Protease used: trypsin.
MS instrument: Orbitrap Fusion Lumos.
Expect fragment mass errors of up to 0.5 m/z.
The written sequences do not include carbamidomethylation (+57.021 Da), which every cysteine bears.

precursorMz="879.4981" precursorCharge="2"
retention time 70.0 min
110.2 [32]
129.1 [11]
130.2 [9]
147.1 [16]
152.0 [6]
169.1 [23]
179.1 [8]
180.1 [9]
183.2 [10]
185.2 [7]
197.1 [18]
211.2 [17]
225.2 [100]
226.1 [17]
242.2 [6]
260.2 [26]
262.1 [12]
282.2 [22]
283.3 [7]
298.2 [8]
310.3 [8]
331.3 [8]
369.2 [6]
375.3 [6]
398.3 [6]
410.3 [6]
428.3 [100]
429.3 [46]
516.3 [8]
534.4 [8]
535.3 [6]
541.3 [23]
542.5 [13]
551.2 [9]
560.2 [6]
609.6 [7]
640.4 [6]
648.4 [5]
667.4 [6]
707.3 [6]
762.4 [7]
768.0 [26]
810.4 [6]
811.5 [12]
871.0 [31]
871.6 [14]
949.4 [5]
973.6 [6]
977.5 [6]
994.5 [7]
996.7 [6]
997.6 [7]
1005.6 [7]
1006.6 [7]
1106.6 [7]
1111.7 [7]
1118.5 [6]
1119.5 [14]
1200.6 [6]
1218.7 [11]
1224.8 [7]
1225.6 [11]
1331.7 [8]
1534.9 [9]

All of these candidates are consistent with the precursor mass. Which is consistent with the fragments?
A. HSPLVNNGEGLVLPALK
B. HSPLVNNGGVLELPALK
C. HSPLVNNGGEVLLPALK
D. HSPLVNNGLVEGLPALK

A = HSPLVNNGEGLVLPALK. b and y ion matches: 18 for A, 13 for B, 14 for C and 14 for D.

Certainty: very high
Matched peaks: 147.1 -> y1 +K, 260.2 -> y2 +L, 331.3 -> y3 +A, 428.3 -> y4 +P, 541.3 -> y5 +L, 640.4 -> y6 +V, 996.7 -> y10, 1224.8 -> y12 +NN, 225.2 -> b2 +HS, 534.4 -> b5 +PLV, 648.4 -> b6 +N, 762.4 -> b7 +N, 1005.6 -> b10 +GEG, 1118.5 -> b11 +L, 129.1 -> y1-H2O, 242.2 -> y2-H2O, 410.3 -> y4-H2O, 516.3 -> b5-H2O, 1200.6 -> b12-NH3, 197.1 -> a2, 977.5 -> a10, 871.0 -> prec-H2O++